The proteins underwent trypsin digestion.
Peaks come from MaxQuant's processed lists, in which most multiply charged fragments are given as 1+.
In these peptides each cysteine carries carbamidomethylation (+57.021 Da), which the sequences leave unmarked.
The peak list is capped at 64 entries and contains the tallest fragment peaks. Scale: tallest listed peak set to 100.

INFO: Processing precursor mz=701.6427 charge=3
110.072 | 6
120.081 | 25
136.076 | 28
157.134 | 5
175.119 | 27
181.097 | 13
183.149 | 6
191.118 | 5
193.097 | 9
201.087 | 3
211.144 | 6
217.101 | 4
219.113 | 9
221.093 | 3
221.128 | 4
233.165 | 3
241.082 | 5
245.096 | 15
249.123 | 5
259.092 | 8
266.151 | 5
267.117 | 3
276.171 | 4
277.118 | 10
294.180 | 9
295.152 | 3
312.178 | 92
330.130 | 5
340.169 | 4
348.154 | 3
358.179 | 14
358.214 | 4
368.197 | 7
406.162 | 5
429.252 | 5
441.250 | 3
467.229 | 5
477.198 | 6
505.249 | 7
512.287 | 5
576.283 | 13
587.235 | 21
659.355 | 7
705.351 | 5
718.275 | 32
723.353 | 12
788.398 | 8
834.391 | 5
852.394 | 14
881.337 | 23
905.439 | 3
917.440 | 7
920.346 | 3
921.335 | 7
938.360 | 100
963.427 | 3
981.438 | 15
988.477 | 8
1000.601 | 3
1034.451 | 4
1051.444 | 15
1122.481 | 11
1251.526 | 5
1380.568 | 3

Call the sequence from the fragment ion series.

Precursor record: m/z 701.6427 | charge 3+ | neutral mass 2101.906 Da.

From the C-terminus, the y series, with water plus one proton (19.018) as its origin:
y1 175.119: +156.101 = R
y2 312.178: +137.059 = H
y4 587.235: +275.057 = a gap that may be C(+57.02) + D (this step gives no order)
y5 718.275: +131.040 = M
y6 881.337: +163.062 = Y
y7 938.360: +57.023 = G
y8 1051.444: +113.084 = L/I
y9 1122.481: +71.037 = A
y10 1251.526: +129.045 = E
y11 1380.568: +129.042 = E
Gap between the last y ion and the whole peptide (MH+): 722.35 = a gap, left open

Take a proton (1.007) as the start and read the b series from the N-terminus:
b2 245.096: +244.089 = a gap that may be D + E, or M(+15.99) + P (this step gives no order)
b3 358.179: +113.083 = L/I
b4 505.249: +147.070 = F
b5 576.283: +71.034 = A
b6 723.353: +147.070 = F
b7 852.394: +129.041 = E
b8 981.438: +129.044 = E

So far the sequence reads <244.089>LFAFEEALGYM<275.057>HR, with masses in place of the unread parts. Mass does not tell L from I, so L stands for either.

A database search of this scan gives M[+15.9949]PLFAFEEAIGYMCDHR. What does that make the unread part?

244.089 Da is M[+15.9949]P, whose residues add up to 244.088.
275.057 Da is C[+57.0215]D, whose residues add up to 275.058.
The peptide's calculated mass is 2101.906 Da.

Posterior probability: 0.98
Peaks accounted for: H immonium (110.072) | F immonium (120.081) | Y immonium (136.076) | y1 (175.119) | b2-CH4SO (181.097) | internal PL-CO (183.149) | internal FA-CO (191.118) | internal GY-CO (193.097) | internal EA (201.087) | internal PL (211.144) | a2 (217.101) | internal FA (219.113) | internal GY (221.093) | internal EE-H2O (241.082) | b2 (245.096) | internal FE-CO (249.123) | internal EE (259.092) | internal FE (277.118) | b3-CH4SO (294.180) | y2-NH3 (295.152) | y2 (312.178) | internal EEA (330.130) | b3-H2O (340.169) | internal AFE (348.154) | b3 (358.179) | internal PLF (358.214) | internal FEE (406.162) | internal PLFA (429.252) | b4-CH4SO (441.250) | internal AFEE (477.198) | b4 (505.249) | b5-CH4SO (512.287) | b5 (576.283) | y4 (587.235) | b6-CH4SO (659.355) | internal PLFAFE (705.351) | y5 (718.275) | b6 (723.353) | b7-CH4SO (788.398) | b7-H2O (834.391) | b7 (852.394) | y6 (881.337) | b8-CH4SO (917.440) | y7-H2O (920.346) | y7-NH3 (921.335) | y7 (938.360) | b8-H2O (963.427) | b8 (981.438) | b9-CH4SO (988.477) | y8 (1051.444) | y9 (1122.481) | y10 (1251.526) | y11 (1380.568)